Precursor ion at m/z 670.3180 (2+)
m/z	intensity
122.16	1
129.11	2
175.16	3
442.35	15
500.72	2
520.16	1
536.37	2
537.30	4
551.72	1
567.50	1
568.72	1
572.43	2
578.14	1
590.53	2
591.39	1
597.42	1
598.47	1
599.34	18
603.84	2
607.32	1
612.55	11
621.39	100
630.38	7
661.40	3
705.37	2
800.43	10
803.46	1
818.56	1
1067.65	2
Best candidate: no peptide assigned
Neutral mass: 1338.621 Da

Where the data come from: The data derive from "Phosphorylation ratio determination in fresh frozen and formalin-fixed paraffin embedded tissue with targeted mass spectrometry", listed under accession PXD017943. Origin (species): Homo sapiens. Recorded for this sample: material: formalin-fixed paraffin-embedded brain tissue; clinical group: glioblastoma multiforme. Acquisition instrument: Orbitrap Fusion Lumos. Low-resolution MS/MS; allow 0.5 m/z on fragment masses.